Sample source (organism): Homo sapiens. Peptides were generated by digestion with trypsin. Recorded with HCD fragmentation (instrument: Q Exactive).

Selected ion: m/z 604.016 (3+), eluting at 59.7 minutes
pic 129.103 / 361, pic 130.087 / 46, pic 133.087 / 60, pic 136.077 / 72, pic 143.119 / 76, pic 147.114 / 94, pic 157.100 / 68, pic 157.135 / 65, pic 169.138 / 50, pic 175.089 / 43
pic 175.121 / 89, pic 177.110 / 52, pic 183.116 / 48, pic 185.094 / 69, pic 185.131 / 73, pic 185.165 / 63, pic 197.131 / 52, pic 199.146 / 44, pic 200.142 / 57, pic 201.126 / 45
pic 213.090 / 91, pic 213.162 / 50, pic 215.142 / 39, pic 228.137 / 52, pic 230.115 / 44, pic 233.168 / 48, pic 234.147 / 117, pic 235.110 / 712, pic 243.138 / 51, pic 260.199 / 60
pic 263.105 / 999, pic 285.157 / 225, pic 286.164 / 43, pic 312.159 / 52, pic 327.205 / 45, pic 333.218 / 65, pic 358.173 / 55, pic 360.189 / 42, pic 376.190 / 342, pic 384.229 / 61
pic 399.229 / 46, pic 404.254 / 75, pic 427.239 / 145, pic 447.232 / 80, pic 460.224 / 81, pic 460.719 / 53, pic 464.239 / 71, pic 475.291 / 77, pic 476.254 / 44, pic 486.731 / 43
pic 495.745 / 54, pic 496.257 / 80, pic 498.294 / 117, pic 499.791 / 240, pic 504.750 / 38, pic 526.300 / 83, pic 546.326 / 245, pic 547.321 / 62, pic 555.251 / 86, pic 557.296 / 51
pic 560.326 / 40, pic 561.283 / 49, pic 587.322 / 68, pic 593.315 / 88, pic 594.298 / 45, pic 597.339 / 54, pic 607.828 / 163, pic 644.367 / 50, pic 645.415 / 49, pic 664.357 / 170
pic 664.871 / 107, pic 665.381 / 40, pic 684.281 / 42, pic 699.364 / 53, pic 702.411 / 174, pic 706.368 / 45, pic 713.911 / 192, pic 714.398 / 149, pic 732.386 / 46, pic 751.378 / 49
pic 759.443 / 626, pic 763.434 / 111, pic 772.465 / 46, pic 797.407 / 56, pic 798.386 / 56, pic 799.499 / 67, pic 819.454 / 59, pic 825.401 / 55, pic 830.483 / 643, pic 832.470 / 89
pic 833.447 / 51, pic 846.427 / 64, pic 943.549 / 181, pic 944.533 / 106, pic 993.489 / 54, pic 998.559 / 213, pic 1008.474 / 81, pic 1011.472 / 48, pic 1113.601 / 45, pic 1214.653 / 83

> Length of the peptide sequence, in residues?
Peptide length = 16 residues.

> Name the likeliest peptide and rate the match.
{"GVQVVITDPEKLDQIR": 0.99}

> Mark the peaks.
* 175.121 = y1
* 644.367 = y5
* 772.465 = y6
* 998.559 = y8
* 499.791 = y8²⁺
* 1113.601 = y9
* 557.296 = y9²⁺
* 1214.653 = y10
* 607.828 = y10²⁺
* 664.357 = y11²⁺
* 713.911 = y12²⁺
* 763.434 = y13²⁺
* 157.100 = b2
* 285.157 = b3
* 384.229 = b4
* 399.229 = y3-NH3
* 129.103 = a2
* 327.205 = VQV internal

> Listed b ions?
b2, b3 and b4.